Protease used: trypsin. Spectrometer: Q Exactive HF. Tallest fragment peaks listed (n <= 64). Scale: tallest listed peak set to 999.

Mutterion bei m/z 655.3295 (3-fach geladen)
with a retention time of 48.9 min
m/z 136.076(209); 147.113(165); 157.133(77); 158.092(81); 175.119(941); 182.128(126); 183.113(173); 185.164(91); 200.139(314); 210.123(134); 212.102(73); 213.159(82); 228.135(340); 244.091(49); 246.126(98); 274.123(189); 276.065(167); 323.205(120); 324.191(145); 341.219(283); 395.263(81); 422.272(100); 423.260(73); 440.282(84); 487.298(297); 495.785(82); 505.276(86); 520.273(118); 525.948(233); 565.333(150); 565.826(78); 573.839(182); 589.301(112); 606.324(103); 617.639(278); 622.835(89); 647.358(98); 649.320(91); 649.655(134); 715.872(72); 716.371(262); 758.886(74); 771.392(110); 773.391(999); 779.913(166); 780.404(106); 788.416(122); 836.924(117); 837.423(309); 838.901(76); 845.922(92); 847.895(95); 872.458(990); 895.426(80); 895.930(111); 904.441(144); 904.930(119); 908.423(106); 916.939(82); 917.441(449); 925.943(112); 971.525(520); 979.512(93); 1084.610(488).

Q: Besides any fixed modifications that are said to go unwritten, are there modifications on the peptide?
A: Yes, it bears carbamidomethylation on C2.

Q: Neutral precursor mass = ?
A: Result 1962.967 Da; calc: (m/z − 1.00728) × 3.

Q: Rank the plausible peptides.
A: IC[+57.0215]DQWDRLGTLTSSRR
Chance of being right: 99%

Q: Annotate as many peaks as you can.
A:
y1-NH3	158.092
y1	175.119
a2	246.126
b2	274.123
y9²⁺	495.785
y4	505.276
y13³⁺	525.948
y10-NH3²⁺	565.333
y10²⁺	573.839
y5-NH3	589.301
y5	606.324
y11-NH3²⁺	622.835
precursor-H2O³⁺	649.320
precursor-NH3³⁺	649.655
y12-NH3²⁺	715.872
y13-NH3²⁺	779.913
y13²⁺	788.416
y14-H2O²⁺	836.924
y14-NH3²⁺	837.423
y14²⁺	845.922
b15²⁺	895.426
b15²⁺ M+1	895.930
y15-H2O²⁺	916.939
y15-NH3²⁺	917.441
y15²⁺	925.943